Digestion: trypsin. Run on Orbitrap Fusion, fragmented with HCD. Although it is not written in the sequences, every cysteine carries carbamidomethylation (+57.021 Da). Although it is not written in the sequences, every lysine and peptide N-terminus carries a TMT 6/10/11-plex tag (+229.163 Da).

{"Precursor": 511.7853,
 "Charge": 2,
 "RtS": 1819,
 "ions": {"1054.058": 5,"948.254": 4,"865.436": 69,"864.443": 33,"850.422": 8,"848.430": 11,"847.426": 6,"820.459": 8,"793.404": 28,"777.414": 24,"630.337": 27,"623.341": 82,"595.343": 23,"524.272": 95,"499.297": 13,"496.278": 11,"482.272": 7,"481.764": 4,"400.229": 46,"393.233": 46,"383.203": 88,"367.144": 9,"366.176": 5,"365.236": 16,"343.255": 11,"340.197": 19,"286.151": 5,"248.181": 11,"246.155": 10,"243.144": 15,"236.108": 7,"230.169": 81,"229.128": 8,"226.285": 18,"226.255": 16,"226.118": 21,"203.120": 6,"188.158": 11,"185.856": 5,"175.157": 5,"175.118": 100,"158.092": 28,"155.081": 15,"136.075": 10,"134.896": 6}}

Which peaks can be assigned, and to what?
y1 +R 175.118
y2 +A 246.155
y4 +PG 400.229
y5 +V 499.297
y6 +M 630.337
b1 +Y 393.233
b2 +M 524.272
b3 +V 623.341
b5 +PG 777.414
y1-NH3 158.092
y2-NH3 229.128
y3-NH3 286.151
y4-NH3 383.203
y5-NH3 482.272
a1 365.236
a2 496.278
a3 595.343
internal PG 155.081
internal PGA 226.118
imm. Y 136.075
cleaved tag 230.169

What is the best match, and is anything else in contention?
YMVPGAR
How sure: 0.99

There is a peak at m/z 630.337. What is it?
The peak at m/z 630.337 is assigned to y6, which represents the last 6 residues (MVPGAR), charge 1+.